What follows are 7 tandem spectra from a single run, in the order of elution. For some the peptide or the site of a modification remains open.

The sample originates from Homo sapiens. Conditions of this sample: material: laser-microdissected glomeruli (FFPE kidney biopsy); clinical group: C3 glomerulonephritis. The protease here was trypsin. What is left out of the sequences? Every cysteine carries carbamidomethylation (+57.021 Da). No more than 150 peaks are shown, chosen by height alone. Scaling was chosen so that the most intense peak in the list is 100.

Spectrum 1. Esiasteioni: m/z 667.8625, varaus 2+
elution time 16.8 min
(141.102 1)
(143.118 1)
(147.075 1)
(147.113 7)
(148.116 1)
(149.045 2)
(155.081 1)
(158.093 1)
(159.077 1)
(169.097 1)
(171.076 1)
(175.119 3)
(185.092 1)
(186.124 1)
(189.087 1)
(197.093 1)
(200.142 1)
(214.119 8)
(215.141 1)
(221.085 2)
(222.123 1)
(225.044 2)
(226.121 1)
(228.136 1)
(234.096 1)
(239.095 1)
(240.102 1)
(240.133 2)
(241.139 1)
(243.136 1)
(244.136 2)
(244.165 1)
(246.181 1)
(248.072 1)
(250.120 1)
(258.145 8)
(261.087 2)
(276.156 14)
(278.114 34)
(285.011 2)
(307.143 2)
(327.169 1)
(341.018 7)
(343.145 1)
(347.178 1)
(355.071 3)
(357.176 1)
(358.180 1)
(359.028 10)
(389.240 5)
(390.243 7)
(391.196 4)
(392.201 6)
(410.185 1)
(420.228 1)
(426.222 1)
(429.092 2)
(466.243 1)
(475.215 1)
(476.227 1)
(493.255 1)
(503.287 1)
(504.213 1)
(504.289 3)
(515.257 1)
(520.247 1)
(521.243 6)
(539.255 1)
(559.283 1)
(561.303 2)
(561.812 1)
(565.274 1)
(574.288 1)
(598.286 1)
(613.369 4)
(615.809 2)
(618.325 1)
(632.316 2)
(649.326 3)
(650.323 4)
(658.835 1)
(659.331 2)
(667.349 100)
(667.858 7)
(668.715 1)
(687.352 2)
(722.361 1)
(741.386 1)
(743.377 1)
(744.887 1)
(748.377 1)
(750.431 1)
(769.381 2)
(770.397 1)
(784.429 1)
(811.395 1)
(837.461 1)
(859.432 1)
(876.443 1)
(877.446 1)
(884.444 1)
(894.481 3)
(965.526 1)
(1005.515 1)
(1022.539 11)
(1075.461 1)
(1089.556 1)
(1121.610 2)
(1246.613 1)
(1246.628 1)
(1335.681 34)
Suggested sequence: VNVGAGSHPNK(+27.99)VK
How sure: fairly high
Next best: n/a
Mods: formylation on K11 | Precursor mass error: +0.1 ppm | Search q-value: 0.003 | Taxon: Homo sapiens
Explained peaks: y1 (147.11), y1+i (148.12), a2 (186.12), b2-NH3 (197.09), b2 (214.12), y2 (246.18), y11^2 (561.30), y5 (613.37), y12^2 (618.33), b8 (722.36), y6 (750.43), y7 (837.46), y8-NH3 (877.45), y8 (894.48), y9 (965.53), y10-NH3 (1005.52), y10 (1022.54), b11 (1089.56), y11 (1121.61)

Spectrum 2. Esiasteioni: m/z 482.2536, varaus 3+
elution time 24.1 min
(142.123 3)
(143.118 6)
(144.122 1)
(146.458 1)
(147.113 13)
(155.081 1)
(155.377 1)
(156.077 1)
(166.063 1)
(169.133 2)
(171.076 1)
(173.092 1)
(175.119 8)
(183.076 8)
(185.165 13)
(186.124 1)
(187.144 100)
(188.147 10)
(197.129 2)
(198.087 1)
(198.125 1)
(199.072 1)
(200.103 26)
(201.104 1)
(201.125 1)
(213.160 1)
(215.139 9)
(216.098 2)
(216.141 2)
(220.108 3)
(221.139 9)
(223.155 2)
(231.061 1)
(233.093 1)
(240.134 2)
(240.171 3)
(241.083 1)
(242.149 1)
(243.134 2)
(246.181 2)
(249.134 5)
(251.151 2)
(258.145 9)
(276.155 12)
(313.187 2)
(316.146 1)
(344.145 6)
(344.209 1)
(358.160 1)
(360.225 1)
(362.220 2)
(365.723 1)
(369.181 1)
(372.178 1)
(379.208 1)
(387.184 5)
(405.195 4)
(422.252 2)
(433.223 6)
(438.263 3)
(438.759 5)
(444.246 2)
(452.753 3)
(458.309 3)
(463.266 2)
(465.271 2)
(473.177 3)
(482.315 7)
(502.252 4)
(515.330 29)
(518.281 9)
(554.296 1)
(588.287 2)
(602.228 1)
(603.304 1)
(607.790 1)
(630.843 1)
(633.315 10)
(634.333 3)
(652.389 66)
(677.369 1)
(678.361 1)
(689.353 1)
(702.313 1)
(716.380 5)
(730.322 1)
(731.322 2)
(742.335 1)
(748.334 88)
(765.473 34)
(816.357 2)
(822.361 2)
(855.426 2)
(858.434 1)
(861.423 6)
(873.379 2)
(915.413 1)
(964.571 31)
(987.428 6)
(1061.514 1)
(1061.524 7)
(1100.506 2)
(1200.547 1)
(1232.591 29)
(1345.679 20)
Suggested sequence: VLGNPK(+14.02)SDEMNVK
How sure: very low
Next best: n/a
Explained peaks: y1 (147.11), a2 (185.17), b2 (213.16), y2 (246.18), y3 (360.23), b5-H2O (463.27), y10^2 (588.29), y11-H2O^2 (607.79), y7 (822.36), y9 (1061.52), y11 (1232.59), y12 (1345.68)

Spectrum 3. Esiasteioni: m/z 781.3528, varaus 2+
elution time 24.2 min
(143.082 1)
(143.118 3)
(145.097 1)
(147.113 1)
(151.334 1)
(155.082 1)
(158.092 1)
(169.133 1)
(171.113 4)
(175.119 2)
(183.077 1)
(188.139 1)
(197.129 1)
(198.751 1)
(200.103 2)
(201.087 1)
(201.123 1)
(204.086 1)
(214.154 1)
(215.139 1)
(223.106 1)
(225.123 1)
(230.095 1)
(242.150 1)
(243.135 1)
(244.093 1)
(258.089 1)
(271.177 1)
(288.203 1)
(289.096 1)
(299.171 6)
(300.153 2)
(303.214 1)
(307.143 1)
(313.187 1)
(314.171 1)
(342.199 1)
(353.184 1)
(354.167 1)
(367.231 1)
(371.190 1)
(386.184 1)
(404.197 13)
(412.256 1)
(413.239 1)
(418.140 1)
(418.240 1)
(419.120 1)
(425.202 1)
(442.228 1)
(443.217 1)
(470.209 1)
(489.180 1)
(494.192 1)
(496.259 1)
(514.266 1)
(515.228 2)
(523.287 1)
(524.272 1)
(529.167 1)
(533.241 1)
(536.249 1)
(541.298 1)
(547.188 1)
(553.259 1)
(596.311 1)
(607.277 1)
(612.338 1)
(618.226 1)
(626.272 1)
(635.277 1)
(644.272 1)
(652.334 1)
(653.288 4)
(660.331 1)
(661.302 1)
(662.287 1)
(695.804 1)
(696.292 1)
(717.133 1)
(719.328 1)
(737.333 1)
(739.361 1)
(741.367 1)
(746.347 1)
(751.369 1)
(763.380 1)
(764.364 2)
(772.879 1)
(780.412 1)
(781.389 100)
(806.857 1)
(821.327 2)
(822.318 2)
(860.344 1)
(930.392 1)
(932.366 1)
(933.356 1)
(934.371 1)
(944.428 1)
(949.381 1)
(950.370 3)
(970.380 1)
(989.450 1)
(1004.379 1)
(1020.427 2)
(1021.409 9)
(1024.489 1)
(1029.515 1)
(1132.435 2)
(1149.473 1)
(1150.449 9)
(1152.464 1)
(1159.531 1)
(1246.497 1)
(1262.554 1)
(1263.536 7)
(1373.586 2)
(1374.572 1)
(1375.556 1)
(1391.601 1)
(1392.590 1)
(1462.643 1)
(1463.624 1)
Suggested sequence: VAQLEAQ(+0.98)CQEPCK
How sure: low
Next best: VAQLEAQCQ(+0.98)EPCK [very low]
Positional isomers that this scan does not fully resolve.
Taxon: Homo sapiens
Explained peaks for the first candidate: a2 (143.12), y1 (147.11), b2 (171.11), int. EA-H2O (183.08), int. AQ (200.10), int. EA (201.09), int. QL-CO (214.15), int. LE-CO (215.14), int. LE-H2O (225.12), int. PC-CO (230.10), int. QL (242.15), int. LE (243.14), int. PC (258.09), a3 (271.18), int. CQ (289.10), b3 (299.17), y2 (307.14), int. AQL (313.19), int. LEA (314.17), int. QLE-H2O (353.18), int. QLE (371.19), y3-H2O (386.18), y3 (404.20), b4 (412.26), int. Q(+0.98)CQ (418.14), int. AQLE (442.23), int. LEAQ(+0.98) (443.22), y4-H2O (515.23), b5-H2O (523.29), b5-NH3 (524.27), y4 (533.24), b5 (541.30), b6 (612.34), y5-NH3 (644.27), y5 (661.30), y6 (821.33), y7-H2O (932.37), y7 (950.37), y8-NH3 (1004.38), y8 (1021.41), y9-H2O (1132.44), y9 (1150.45), y10-NH3 (1246.50), y10 (1263.54), y11-H2O (1373.59), y11-NH3 (1374.57), y11 (1391.60), y12 (1462.64)

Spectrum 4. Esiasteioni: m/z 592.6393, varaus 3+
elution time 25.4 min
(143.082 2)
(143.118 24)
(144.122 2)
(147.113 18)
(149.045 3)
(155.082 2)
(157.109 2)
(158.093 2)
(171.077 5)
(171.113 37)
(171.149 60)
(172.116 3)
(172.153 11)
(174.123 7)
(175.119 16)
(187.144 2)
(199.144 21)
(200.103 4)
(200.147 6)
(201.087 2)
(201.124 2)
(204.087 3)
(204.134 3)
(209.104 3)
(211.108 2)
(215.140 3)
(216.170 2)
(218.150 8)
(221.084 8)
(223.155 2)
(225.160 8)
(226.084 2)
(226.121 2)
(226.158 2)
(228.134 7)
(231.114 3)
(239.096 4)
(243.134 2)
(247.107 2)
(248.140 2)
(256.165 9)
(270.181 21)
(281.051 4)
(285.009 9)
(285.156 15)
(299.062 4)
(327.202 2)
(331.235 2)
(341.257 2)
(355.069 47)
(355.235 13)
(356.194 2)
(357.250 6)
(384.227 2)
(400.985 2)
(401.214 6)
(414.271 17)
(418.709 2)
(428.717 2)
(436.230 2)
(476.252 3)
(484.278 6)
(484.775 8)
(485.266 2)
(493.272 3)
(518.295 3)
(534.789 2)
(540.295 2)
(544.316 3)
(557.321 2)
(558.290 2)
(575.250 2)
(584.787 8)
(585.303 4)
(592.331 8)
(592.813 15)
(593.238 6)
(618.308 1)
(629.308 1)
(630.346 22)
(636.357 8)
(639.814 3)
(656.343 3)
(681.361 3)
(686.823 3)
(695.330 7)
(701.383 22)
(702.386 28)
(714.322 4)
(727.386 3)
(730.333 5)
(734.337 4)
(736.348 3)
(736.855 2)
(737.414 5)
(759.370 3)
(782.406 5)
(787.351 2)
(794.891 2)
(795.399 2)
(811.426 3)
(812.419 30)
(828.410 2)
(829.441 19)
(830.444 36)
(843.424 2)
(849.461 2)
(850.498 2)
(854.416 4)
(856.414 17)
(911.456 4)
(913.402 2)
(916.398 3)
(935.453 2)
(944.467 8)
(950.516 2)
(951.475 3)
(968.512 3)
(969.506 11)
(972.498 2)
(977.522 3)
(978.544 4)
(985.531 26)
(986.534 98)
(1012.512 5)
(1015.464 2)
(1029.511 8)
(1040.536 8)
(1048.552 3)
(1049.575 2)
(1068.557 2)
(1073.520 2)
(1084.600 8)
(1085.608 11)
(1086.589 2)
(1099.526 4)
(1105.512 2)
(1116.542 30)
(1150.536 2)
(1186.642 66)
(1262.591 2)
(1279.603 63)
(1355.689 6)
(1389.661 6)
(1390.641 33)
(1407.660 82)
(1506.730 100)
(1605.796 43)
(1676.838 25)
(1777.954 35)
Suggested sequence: VAVVQYSGTGQ(+0.98)QRPER
How sure: low
Next best: VAVVQYSGTGQQ(+0.98)RPER [low]
Positional isomers that this scan does not fully resolve.
Taxon: Homo sapiens
Explained peaks for the first candidate: a2 (143.12), a2+i (144.12), y1-H2O (157.11), y1-NH3 (158.09), b2 (171.11), b2+i (172.12), y1 (175.12), b3 (270.18), int. VVQ (327.20), y3 (401.21), y12-H2O^2 (695.33), y14-NH3^2 (794.89), y14-NH3^2+i (795.40), y7-NH3 (854.42), y9 (1029.51), b11-H2O (1073.52), y10 (1116.54), y11 (1279.60), y12-H2O (1389.66), y12-NH3 (1390.64), y12 (1407.66), y13 (1506.73), y14 (1605.80), y15 (1676.84)

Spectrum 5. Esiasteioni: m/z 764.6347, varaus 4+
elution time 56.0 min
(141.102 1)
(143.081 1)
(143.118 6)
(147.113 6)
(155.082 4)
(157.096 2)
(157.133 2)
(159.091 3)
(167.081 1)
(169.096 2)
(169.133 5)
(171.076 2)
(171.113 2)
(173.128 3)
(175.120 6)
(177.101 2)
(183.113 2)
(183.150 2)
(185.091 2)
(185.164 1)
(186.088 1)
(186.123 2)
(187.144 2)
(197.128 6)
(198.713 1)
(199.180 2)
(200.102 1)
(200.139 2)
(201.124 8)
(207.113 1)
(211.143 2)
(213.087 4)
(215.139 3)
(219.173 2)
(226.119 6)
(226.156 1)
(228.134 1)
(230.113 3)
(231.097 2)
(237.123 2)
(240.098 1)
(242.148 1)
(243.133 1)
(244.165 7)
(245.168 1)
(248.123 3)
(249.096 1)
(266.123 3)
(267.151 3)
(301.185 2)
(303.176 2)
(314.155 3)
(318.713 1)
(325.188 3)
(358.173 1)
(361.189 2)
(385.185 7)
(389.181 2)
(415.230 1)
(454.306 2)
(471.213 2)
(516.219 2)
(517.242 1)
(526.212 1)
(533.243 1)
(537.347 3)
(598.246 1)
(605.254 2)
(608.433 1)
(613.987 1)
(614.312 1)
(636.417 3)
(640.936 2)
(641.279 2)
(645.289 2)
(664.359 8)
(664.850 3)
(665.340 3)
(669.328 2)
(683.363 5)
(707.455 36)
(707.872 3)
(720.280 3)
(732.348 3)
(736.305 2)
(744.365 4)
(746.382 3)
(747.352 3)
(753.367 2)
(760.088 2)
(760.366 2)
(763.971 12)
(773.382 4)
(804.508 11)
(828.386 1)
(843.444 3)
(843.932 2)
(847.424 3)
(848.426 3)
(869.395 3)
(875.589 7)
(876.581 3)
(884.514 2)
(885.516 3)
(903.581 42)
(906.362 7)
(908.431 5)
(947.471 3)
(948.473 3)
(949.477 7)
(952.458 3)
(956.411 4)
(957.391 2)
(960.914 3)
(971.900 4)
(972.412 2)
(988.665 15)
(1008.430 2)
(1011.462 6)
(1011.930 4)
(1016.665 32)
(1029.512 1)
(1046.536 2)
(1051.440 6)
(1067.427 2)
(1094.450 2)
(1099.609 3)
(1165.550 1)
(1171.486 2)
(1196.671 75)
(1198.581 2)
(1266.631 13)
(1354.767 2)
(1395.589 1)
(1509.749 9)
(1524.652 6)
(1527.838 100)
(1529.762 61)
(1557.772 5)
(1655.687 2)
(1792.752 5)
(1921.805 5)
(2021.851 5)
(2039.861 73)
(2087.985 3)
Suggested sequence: RPGIIVAPVLPGAYQQSHSQGYGYMHQT
How sure: fairly high
Next best: n/a
Mods: none | Precursor mass error: -1.2 ppm | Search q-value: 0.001 | Taxon: Homo sapiens
Explained peaks: int. PGA (226.12), y2-H2O (230.11), y2-NH3 (231.10), y2 (248.12), b6^2 (318.71), y3 (385.19), int. PGAY (389.18), y4 (516.22), int. PGAYQ (517.24), b5 (537.35), b6 (636.42), b7 (707.46), y6 (736.31), p-NH3^4 (760.37), b8 (804.51), b24^3 (847.42), b9 (903.58), y8 (956.41), y17^2 (971.90), a10 (988.67), y18-NH3^2 (1011.93), b10 (1016.67), y9-NH3 (1067.43), y10 (1171.49), y12 (1395.59), y18-H2O (2021.85), y18 (2039.86)

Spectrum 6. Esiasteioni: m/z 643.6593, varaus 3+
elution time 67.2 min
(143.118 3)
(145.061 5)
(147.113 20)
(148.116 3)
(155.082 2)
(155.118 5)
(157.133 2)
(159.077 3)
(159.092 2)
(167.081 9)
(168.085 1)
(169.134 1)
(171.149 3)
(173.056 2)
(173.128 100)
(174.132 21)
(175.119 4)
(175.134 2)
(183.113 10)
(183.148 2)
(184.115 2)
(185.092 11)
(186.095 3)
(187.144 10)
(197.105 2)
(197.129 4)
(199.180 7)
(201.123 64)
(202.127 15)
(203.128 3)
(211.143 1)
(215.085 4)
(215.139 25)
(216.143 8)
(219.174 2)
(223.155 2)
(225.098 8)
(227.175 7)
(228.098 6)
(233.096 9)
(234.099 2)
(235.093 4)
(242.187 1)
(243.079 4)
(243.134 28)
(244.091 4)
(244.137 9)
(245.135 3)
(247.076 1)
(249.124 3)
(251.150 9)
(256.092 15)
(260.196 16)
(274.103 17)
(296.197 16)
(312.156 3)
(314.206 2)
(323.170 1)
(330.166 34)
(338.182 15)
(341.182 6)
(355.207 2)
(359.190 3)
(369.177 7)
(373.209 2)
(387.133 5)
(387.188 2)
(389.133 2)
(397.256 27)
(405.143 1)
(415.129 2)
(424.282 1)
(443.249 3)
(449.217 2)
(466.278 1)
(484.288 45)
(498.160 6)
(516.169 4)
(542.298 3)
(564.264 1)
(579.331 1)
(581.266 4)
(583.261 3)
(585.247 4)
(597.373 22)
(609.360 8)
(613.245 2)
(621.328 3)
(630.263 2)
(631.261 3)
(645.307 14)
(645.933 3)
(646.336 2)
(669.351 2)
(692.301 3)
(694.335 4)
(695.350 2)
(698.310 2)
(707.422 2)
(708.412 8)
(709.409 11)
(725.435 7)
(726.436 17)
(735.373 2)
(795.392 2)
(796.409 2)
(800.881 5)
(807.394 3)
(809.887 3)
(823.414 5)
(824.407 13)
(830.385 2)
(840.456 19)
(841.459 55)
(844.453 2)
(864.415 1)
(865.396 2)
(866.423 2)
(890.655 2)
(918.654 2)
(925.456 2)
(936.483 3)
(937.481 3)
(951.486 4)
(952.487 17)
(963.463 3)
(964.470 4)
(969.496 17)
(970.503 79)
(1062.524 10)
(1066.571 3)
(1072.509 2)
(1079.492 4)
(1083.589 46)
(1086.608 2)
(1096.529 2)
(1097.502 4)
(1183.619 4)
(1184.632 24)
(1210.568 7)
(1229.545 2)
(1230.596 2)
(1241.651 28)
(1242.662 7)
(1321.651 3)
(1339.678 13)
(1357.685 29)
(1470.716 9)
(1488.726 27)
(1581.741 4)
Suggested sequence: ISIEMN(+0.98)GTLEDQLSHLK
How sure: medium
Next best: n/a
Explained peaks: y1 (147.11), y1+i (148.12), a2 (173.13), a2+i (174.13), a2+2i (175.13), b2-H2O (183.11), b2-H2O+i (184.12), b2 (201.12), b2+i (202.13), b2+2i (203.13), y2-H2O (242.19), int. N(+0.98)GT-H2O (256.09), y2 (260.20), int. N(+0.98)GT (274.10), b3-H2O (296.20), int. SIE-H2O (312.16), b3 (314.21), int. SIE (330.17), int. LSH (338.18), int. N(+0.98)GTL (387.19), y3 (397.26), int. MN(+0.98)GT (405.14), b4 (443.25), y4-H2O (466.28), y4 (484.29), y5 (597.37), y6-H2O (707.42), y6-NH3 (708.41), y6 (725.44), y7 (840.46), y8-H2O (951.49), y8 (969.50), y10 (1183.62)

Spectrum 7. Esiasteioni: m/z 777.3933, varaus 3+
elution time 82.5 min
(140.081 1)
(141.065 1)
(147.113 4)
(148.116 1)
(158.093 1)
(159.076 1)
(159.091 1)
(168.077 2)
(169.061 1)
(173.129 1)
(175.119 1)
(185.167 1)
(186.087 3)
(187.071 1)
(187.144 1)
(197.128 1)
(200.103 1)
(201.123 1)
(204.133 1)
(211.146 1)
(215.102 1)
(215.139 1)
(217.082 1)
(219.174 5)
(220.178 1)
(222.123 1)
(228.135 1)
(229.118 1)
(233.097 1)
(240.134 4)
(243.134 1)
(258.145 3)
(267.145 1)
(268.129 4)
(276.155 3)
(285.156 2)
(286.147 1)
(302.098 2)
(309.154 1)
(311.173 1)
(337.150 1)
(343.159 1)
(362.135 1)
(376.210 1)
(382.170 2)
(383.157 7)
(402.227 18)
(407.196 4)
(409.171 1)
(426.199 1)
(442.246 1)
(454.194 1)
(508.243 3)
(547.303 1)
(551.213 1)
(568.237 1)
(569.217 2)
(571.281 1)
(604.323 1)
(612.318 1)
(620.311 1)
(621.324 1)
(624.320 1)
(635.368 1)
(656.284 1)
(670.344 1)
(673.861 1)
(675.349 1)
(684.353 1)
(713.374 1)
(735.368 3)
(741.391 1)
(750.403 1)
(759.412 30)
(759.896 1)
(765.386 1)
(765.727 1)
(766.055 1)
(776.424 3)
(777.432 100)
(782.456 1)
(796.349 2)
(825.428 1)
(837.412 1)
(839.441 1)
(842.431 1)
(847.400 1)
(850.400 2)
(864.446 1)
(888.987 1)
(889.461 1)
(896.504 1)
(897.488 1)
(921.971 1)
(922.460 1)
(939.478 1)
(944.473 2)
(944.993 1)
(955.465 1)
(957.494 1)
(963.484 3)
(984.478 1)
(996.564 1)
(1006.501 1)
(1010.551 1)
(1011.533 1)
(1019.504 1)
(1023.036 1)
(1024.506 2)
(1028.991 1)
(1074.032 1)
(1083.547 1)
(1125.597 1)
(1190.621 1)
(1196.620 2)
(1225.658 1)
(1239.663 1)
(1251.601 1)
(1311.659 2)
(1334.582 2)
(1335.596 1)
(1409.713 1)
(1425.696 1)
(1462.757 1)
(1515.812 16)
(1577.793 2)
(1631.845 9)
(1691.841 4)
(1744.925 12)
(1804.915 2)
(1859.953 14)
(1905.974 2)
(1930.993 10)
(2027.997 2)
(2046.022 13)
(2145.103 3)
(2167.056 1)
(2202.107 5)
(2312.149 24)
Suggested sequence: QGVDADIN(+0.98)GLRQVLDNLTMEK
How sure: medium
Next best: QGVDADINGLRQ(+0.98)VLDNLTMEK [very low]
Positional isomers that this scan does not fully resolve.
Taxon: Homo sapiens
Explained peaks for the first candidate: y1 (147.11), y1+i (148.12), a2 (158.09), int. DA-CO (159.08), b2-H2O (168.08), b2-NH3 (169.06), b2 (186.09), int. DA (187.07), int. LT-CO (187.14), int. LT-H2O (197.13), int. DI-CO (201.12), int. VD (215.10), int. LT (215.14), int. QV (228.14), int. DI (229.12), int. TM (233.10), y2-H2O (258.15), b3-H2O (267.15), b3-NH3 (268.13), y2 (276.16), b3 (285.16), int. DAD (302.10), int. LDN (343.16), b4-H2O (382.17), b4-NH3 (383.16), y3 (407.20), b5-NH3 (454.19), y4 (508.24), b6-H2O (568.24), b6-NH3 (569.22), y5 (621.32), y11^2 (673.86), b13-H2O^2 (675.35), b13^2 (684.35), y6 (735.37), y13-NH3^2 (750.40), b8-H2O (796.35), y7 (850.40), y15-NH3^2 (864.45), y16-NH3^2 (921.97), y17-NH3^2 (957.49), y8 (963.48), b19-NH3^2 (1019.50), b12-NH3 (1251.60), b14-H2O (1462.76), b15-H2O (1577.79), y14 (1631.85), b16-H2O (1691.84), y15 (1744.93), b17-H2O (1804.92), y16 (1859.95), b18-H2O (1905.97), y17 (1930.99), y18-H2O (2028.00), y18 (2046.02), y19 (2145.10), y20 (2202.11)